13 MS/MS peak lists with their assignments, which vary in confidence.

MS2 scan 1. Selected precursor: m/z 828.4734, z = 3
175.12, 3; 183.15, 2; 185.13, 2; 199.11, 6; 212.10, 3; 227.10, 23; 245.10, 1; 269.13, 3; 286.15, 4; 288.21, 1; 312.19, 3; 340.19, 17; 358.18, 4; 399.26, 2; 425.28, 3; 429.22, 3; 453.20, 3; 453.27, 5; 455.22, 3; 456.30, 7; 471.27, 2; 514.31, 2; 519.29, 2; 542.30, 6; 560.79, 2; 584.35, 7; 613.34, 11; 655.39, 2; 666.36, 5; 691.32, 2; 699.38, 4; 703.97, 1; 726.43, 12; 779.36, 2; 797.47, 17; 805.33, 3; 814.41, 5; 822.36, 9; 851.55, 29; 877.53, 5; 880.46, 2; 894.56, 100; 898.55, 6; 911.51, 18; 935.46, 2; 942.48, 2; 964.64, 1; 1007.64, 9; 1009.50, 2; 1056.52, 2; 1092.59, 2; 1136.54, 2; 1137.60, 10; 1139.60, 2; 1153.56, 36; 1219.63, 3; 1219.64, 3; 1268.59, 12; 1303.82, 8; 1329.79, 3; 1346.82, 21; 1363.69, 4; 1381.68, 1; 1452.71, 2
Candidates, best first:
* LNPGDLLVFNNTRVIPARLFGR as its M+1 isotope (very low, 15%)
* IHQVIASIDDRDLPLALPLDIR (very low, 10%)
* another sequence or form (medium, 75%)
Another sequence also explains some of the peaks.
Fragment annotation under the best match: y10-NH3++ at 584.35, y1+ at 175.12

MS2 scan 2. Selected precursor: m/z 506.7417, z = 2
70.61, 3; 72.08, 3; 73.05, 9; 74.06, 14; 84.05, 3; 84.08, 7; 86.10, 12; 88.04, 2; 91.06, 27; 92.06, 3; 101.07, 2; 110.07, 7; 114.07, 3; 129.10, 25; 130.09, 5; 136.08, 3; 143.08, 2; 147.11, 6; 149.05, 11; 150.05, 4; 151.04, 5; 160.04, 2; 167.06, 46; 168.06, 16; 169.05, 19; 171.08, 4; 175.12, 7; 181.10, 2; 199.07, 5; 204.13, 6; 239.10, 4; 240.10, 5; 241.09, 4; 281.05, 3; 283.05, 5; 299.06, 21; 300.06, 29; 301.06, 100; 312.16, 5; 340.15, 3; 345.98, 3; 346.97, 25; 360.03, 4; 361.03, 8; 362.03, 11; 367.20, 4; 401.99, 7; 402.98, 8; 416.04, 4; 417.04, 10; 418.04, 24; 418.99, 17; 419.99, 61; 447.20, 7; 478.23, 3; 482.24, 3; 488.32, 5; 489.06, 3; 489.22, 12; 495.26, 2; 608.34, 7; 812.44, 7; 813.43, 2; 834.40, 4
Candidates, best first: no peptide assigned

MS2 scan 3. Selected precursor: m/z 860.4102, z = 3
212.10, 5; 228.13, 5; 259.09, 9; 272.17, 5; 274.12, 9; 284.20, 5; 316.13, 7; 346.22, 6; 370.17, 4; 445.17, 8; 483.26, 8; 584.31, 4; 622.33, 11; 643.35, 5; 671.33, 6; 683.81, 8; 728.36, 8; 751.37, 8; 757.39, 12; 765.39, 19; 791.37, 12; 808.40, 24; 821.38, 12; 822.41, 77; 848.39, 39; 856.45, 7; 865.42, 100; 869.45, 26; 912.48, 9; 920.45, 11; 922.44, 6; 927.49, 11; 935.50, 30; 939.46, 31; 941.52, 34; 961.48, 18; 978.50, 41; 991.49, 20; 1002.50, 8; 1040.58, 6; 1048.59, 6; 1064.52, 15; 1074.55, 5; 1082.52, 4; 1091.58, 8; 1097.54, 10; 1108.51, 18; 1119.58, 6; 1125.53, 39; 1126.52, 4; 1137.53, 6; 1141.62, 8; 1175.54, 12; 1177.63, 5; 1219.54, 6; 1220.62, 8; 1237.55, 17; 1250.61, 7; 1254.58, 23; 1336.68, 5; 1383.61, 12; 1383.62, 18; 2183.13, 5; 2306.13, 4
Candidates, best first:
* M(+15.99)DKIEWGPNWEELLGGEFEKR (fairly high, 90%)
Calculated mass: 2578.2162 Da; Matched intensity: 15%; Source protein: nitrate reductase (quinone) (narY, A0ABD0BUS6)
Fragment annotation: y7+ at 822.41, y8+ at 935.50, y6+ at 765.39, y9+ at 1048.59, y10+ at 1177.63

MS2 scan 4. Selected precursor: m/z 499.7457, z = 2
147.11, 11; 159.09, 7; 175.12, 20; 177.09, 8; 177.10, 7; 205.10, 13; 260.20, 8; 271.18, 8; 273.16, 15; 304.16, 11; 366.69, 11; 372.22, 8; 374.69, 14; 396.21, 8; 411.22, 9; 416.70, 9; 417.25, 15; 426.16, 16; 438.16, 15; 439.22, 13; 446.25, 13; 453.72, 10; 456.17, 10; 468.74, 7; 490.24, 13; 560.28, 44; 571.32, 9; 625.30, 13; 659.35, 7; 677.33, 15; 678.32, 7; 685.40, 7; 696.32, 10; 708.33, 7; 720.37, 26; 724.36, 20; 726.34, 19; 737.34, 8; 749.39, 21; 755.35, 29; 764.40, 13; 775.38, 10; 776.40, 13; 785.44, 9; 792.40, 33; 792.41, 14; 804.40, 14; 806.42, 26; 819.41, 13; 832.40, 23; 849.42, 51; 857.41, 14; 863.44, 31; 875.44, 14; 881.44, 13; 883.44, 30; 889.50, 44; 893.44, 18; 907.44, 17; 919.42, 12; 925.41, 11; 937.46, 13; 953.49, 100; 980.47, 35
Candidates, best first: no peptide assigned

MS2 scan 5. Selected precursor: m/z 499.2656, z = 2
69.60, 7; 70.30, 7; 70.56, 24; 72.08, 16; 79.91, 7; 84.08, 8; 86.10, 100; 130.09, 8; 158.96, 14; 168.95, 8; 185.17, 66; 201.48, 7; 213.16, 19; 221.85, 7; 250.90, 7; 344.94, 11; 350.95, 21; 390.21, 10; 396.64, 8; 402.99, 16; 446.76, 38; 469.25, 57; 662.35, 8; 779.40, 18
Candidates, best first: unidentified

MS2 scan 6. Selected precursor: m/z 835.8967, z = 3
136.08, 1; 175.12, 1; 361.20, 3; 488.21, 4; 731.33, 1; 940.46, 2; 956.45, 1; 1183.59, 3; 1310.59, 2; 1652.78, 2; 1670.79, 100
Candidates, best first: no peptide assigned

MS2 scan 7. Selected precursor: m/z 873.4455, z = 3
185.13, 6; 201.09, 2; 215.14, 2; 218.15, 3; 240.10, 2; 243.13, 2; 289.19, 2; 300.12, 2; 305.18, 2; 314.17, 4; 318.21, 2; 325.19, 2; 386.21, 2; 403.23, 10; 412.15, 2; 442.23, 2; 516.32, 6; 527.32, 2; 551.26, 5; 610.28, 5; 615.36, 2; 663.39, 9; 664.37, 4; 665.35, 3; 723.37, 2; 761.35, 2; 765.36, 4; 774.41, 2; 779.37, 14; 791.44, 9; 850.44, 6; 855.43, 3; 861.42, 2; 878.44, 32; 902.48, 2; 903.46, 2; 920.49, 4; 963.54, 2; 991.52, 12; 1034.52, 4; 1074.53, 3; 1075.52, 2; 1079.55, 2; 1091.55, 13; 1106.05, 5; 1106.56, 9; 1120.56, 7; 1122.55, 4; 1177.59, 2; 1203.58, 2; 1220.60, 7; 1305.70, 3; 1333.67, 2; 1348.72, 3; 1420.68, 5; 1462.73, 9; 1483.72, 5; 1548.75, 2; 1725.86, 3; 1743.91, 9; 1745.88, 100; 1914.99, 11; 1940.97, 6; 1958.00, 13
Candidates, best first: unknown

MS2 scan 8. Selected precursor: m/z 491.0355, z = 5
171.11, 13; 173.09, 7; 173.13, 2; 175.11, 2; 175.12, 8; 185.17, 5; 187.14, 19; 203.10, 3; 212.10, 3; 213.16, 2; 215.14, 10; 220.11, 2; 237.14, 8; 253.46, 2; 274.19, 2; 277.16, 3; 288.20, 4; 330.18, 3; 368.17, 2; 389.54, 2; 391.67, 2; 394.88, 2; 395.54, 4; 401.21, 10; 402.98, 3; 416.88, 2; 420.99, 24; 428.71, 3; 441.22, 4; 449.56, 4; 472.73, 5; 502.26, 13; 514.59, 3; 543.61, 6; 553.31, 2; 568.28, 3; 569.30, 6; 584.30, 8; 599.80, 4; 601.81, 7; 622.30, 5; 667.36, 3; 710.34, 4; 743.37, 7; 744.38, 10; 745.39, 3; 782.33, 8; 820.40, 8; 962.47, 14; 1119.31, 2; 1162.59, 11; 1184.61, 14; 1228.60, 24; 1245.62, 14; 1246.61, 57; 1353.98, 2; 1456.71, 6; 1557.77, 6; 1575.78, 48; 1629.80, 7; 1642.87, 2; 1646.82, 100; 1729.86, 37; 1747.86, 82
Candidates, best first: no confident match

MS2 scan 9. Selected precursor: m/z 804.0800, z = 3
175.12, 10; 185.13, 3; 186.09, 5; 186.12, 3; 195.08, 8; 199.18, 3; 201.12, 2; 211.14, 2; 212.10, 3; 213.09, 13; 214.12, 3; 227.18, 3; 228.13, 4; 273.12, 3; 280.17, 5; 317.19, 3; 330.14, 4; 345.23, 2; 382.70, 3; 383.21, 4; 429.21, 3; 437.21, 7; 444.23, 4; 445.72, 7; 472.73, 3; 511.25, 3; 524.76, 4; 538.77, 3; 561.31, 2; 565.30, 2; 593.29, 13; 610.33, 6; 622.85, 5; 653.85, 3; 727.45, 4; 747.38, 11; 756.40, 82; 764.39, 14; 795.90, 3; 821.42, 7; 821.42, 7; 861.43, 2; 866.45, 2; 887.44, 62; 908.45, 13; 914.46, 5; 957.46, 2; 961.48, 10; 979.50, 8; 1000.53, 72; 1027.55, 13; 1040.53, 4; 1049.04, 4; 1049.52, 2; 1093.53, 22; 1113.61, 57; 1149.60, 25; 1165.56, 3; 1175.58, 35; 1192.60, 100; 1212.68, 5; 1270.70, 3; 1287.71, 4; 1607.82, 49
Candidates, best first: unassigned

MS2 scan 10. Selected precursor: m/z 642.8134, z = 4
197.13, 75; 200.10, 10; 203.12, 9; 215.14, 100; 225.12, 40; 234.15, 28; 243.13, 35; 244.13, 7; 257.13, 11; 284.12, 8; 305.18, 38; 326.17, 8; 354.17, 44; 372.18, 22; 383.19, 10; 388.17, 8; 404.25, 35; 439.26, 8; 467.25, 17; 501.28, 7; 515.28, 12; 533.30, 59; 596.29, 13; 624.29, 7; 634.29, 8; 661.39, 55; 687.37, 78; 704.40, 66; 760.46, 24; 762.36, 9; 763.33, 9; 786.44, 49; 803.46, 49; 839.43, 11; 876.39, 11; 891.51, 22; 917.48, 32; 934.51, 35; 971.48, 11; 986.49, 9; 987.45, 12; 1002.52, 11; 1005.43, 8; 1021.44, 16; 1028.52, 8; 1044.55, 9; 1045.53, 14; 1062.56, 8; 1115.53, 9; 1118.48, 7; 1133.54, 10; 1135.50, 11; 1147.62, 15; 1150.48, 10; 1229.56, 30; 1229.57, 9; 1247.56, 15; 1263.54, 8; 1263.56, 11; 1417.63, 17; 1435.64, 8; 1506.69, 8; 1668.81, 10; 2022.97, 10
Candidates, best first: none found

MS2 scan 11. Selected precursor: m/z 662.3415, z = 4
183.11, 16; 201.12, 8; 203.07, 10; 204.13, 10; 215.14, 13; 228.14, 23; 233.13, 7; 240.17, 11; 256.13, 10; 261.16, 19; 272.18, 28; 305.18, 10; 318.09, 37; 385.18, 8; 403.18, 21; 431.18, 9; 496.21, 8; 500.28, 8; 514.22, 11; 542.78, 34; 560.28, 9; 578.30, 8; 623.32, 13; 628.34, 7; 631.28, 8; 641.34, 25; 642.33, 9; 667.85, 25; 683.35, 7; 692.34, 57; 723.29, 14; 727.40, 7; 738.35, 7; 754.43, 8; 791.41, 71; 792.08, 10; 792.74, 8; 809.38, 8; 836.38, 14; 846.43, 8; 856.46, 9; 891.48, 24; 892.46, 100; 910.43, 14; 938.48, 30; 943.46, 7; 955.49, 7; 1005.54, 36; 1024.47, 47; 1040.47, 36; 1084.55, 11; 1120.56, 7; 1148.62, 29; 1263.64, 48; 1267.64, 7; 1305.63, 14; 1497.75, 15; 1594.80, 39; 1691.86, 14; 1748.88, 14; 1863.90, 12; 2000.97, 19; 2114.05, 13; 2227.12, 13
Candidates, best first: not identified

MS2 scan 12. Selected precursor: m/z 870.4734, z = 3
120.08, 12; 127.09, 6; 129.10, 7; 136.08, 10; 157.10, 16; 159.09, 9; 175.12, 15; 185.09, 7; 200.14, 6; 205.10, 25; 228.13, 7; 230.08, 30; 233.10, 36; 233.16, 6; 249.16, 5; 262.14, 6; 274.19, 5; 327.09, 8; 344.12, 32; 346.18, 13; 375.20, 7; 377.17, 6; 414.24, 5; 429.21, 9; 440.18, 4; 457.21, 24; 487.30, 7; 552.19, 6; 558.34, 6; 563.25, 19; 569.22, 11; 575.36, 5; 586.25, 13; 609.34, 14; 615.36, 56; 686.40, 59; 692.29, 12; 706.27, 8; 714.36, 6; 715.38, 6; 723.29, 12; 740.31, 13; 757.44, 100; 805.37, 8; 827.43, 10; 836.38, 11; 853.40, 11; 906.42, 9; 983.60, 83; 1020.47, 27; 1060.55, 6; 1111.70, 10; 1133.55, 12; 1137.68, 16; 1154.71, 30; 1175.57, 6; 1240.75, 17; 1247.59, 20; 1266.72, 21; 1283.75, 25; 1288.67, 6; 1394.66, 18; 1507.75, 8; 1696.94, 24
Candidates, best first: unassigned

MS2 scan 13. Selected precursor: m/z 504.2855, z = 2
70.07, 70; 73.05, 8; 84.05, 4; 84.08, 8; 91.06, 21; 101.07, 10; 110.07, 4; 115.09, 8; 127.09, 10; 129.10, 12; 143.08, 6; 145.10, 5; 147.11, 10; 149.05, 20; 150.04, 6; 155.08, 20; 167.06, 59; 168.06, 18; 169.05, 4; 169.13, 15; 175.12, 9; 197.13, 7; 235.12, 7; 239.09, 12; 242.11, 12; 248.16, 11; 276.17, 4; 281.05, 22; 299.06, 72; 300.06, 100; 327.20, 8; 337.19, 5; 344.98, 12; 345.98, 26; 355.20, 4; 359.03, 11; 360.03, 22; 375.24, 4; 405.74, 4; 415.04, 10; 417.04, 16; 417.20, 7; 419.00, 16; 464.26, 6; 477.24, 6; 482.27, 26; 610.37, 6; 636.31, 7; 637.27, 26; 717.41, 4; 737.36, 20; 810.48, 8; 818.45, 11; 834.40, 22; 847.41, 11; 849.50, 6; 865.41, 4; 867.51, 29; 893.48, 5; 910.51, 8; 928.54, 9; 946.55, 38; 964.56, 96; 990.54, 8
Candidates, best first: no reliable match

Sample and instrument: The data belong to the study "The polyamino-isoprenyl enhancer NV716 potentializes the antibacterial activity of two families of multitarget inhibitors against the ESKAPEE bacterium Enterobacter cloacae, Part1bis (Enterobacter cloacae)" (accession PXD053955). Species of origin: Enterobacter cloacae. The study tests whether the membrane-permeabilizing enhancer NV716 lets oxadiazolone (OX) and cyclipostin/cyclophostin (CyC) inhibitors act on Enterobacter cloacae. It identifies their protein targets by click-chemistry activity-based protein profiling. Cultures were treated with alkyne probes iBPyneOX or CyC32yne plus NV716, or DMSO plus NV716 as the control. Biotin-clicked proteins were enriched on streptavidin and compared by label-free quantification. Protease: trypsin. Run on Q Exactive Plus. The peak lists were processed by MaxQuant, which moves fragments of known charge to their 1+ m/z.